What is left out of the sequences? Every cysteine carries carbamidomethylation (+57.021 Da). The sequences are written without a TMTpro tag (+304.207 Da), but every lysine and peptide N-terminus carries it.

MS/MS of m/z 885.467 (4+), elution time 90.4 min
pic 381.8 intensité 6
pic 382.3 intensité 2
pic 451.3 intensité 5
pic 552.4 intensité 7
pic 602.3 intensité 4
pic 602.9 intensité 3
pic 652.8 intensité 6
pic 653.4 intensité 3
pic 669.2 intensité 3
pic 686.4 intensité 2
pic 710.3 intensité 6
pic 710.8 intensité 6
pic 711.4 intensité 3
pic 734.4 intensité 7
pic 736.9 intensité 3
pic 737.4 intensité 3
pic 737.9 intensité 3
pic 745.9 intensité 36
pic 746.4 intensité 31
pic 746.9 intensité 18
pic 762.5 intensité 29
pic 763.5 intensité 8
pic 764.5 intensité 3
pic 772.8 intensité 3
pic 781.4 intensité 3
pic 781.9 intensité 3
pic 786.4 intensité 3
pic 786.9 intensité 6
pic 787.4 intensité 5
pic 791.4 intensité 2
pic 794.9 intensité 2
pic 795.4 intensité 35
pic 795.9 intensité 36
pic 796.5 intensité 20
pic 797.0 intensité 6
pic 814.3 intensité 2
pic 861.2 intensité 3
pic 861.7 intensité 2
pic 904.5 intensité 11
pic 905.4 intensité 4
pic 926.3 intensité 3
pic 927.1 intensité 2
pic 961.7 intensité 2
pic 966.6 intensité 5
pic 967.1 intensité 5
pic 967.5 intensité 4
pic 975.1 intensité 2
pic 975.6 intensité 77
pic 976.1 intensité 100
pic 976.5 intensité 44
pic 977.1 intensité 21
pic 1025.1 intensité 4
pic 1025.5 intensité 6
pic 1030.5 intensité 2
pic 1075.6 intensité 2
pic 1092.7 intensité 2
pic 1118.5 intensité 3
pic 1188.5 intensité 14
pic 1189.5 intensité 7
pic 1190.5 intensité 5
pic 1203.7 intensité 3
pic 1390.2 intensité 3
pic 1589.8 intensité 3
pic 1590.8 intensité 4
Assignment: MGQLGLGNQTDAVPSPAQIMYN[+0.9840]GQPITK (leaning, 80%); MGQLGLGNQTDAVPSPAQ[+0.9840]IMYNGQPITK (doubtful, 5%)
Protein: Protein RCC2 (RCC2, Q9P258)
Residues: 231-258
What each peak is under the best match: 975.6 -> y15++, 745.9 -> b12++, 795.4 -> b13++, 762.5 -> y4, 904.5 -> b6, 763.5 -> y4 M+1, 552.4 -> y2, 734.4 -> b4, 381.8 -> y4++, 451.3 -> y1, 1590.8 -> b13 M+1, 1025.1 -> y16++, 905.4 -> b6 M+1, 1589.8 -> b13, 1203.7 -> b9, 1075.6 -> b8, 791.4 -> b5, 961.7 -> b7

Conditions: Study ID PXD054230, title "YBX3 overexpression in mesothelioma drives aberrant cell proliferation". Sample organism: Homo sapiens. Experimental condition: material: cultured cells; mixed conditions: mesothelioma patient-derived cell lines 7T, 8T, 13T and healthy primary control cells. The enzyme used for digestion was trypsin. Run on Orbitrap Fusion Lumos, fragmented with CID. Fragment tolerance: 0.5 m/z.